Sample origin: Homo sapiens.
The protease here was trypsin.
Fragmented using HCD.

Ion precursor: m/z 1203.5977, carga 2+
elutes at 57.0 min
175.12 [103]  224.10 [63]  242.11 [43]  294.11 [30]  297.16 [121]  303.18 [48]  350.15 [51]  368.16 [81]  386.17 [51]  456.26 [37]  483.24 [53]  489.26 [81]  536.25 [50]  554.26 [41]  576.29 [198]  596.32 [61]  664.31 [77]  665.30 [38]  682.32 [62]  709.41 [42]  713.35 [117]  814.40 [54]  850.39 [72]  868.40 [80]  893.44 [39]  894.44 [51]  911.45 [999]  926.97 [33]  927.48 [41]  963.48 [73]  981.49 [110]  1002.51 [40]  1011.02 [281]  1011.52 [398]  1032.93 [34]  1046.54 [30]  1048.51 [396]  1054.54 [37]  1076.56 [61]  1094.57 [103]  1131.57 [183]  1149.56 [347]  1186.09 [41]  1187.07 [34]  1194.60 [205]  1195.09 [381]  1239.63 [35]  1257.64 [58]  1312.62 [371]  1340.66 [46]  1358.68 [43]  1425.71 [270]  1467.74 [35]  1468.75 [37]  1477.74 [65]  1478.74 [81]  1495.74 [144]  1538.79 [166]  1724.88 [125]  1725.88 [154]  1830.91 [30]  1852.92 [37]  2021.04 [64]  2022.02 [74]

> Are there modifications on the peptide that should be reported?
Modifications to report: none.

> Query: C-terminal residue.
Arginine (R)

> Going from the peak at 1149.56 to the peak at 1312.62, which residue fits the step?
The gap equals 163.06 and corresponds to tyrosine (Y), which has a residue mass of 163.06.

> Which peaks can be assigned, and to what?
y7 911.45
y16++ M+1 1011.52
y8 1048.51
parent-NH3++ 1195.09
y10 1312.62
y9 1149.56
y16++ 1011.02
y11 1425.71
parent-H2O++ 1194.60
y4 576.29
y19++ 1131.57
y12 1538.79
y13 M+1 1725.88
b14 1495.74
y13 1724.88
internal-PAQ 297.16
y5 713.35
b10 981.49
b11 1094.57
y1 175.12
y3 489.26
b14-H2O M+1 1478.74
b5-H2O 368.16
b9 868.40
b8-H2O 664.31
b10-H2O 963.48
b9-H2O 850.39
b14-H2O 1477.74
y16 2021.04
b3-H2O 224.10
b8 682.32
internal-PAQWL 596.32
b11-H2O 1076.56
b12 1257.64
y6 814.40
internal-PAQW 483.24
b5 386.17
b7-H2O 536.25
y2 303.18
b13-H2O 1340.66
b3 242.11
b13 1358.68
internal-PAQWLL 709.41
b7 554.26
y16-NH3++ 1002.51
y7-H2O 893.44
b8-NH3 665.30
y17++ 1054.54
y14 1852.92
a14 M+1 1468.75
b12-H2O 1239.63
a14 1467.74
y14++ 926.97
b17 1830.91

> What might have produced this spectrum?
SGPGSPAQWLLYTHPTHSWQR, probability 99%

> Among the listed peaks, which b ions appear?
b3, b5, b7, b8, b9, b10, b11, b12, b13, b14 and b17.

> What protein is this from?
Sialidase-2 (NEU2, Q9Y3R4), residues 284 to 304.

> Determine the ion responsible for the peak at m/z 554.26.
The peak at m/z 554.26 comes from b7, that is, the first 7 residues (SGPGSPA), charge 1+.